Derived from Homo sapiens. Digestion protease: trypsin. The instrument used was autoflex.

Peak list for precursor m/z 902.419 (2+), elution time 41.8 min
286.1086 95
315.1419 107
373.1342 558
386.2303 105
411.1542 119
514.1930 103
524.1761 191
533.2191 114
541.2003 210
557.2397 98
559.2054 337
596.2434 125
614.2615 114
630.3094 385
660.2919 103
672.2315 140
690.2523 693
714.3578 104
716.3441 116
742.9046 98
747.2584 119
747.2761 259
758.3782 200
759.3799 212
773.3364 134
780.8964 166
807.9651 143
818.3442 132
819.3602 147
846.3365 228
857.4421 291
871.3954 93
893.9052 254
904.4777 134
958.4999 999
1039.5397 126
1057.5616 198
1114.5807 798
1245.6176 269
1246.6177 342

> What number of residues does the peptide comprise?
17 residues in total.

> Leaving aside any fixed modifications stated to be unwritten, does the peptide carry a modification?
Negative.

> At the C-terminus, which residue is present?
Lysine (K)

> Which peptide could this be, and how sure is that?
EDQWMGVTVQSQGPGGK 0.99

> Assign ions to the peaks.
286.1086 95 none
315.1419 107 internal QW
373.1342 558 b_3+
386.2303 105 none
411.1542 119 none
514.1930 103 none
524.1761 191 none
533.2191 114 none
541.2003 210 b_4-H2O+
557.2397 98 none
559.2054 337 b_4+
596.2434 125 none
614.2615 114 none
630.3094 385 y_7+
660.2919 103 none
672.2315 140 b_5-H2O+
690.2523 693 b_5+
714.3578 104 none
716.3441 116 y_14++
742.9046 98 none
747.2584 119 none
747.2761 259 b_6+
758.3782 200 y_8+
759.3799 212 none
773.3364 134 none
780.8964 166 none
807.9651 143 none
818.3442 132 a_7+
819.3602 147 none
846.3365 228 b_7+
857.4421 291 y_9+
871.3954 93 none
893.9052 254 p-NH3++
904.4777 134 none
958.4999 999 y_10+
1039.5397 126 y_11-H2O+
1057.5616 198 y_11+
1114.5807 798 y_12+
1245.6176 269 y_13+
1246.6177 342 y_13+ isotope

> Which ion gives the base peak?
The peak at m/z 958.4999 comes from y_10+, that is, the last 10 residues (TVQSQGPGGK), charge 1+.